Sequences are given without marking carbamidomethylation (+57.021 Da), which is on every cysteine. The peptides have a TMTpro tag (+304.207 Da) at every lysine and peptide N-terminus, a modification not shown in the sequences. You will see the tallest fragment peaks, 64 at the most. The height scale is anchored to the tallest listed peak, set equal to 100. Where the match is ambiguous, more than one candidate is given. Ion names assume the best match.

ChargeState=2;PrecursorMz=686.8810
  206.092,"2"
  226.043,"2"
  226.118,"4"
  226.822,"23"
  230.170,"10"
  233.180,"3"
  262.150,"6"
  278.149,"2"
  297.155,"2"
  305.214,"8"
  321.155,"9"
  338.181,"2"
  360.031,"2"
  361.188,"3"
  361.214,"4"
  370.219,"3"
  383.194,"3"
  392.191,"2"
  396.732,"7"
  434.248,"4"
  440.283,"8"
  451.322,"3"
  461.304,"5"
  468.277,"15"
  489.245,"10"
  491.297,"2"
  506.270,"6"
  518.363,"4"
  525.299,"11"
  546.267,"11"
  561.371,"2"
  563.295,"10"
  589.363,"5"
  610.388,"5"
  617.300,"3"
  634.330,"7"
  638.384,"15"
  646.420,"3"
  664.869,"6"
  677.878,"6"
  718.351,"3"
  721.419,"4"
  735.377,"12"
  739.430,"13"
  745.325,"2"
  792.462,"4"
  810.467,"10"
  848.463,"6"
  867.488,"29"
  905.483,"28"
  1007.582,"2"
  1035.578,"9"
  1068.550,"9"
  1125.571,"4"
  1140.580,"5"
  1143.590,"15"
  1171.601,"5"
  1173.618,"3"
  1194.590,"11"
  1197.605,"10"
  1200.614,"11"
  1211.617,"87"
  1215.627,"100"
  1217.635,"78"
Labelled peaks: 338.181: y2 | 506.270: y4 | 563.295: y5 | 634.330: y6 | 735.377: y7 | 848.463: y8 | 905.483: y9 | 468.277: b1 | 525.299: b2 | 638.384: b3 | 739.430: b4 | 810.467: b5 | 867.488: b6 | 1035.578: b8 | 321.155: y2-NH3 | 392.191: y3-NH3 | 489.245: y4-NH3 | 546.267: y5-NH3 | 617.300: y6-NH3 | 718.351: y7-NH3 | 721.419: b4-H2O | 792.462: b5-H2O | 440.283: a1 | 610.388: a3 | 1007.582: a8 | 677.878: precursor-H2O++ | 226.118: int AGP | 297.155: int AGPA | 305.214: cleaved tag
Leading candidate: YGITAGPAYR
Probability: 85%
Alternative assignments: YGLTAGPAYR [10%]
Mass alone cannot separate the I and L versions.
Mods: only the fixed ones
Elemental formula: C57[13C]7H98N14[15N]2O17
Theoretical neutral mass: 1371.7471 Da
Share of listed intensity explained: 36%
Backbone bonds with an ion: 7 of 9
Order not fixed by the main ion series: P7-A8, Y9-R10

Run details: For digestion, trypsin was used. Spectra from Orbitrap Fusion Lumos.